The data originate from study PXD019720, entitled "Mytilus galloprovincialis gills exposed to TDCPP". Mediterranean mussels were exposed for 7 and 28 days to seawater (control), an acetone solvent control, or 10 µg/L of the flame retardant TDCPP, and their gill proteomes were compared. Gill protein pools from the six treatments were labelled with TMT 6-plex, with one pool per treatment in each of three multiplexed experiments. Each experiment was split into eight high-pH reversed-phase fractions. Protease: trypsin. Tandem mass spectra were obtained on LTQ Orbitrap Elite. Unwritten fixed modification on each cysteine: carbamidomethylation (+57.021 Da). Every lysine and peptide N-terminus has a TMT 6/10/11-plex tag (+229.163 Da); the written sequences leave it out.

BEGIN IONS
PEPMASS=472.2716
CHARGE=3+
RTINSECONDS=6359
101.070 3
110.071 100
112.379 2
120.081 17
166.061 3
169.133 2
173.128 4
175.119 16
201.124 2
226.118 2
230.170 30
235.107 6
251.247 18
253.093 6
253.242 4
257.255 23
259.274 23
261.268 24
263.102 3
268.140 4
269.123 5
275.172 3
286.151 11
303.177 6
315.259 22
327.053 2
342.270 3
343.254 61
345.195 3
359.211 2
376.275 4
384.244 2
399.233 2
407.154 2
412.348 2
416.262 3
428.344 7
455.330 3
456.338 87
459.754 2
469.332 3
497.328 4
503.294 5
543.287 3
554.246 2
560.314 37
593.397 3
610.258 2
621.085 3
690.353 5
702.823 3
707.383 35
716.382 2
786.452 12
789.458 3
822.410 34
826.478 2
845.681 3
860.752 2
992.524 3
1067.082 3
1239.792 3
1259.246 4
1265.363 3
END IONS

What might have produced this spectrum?
ILHDFGSIQR, 99%

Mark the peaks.
175.119 = y1+ | 303.177 = y2+ | 416.262 = y3+ | 503.294 = y4+ | 560.314 = y5+ | 707.383 = y6+ | 822.410 = y7+ | 343.254 = b1+ | 456.338 = b2+ | 593.397 = b3+ | 286.151 = y2-NH3+ | 399.233 = y3-NH3+ | 543.287 = y5-NH3+ | 690.353 = y6-NH3+ | 315.259 = a1+ | 428.344 = a2+ | 173.128 = SI-CO internal | 201.124 = SI internal | 235.107 = DF-CO internal | 253.093 = HD internal | 263.102 = DF internal | 407.154 = DFGS internal | 101.070 = imm Q | 110.071 = imm H | 120.081 = imm F | 230.170 = tag ion

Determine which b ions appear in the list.
b1, b2 and b3.

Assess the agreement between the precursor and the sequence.
Theoretical m/z 472.2717; mass error -0.1 ppm.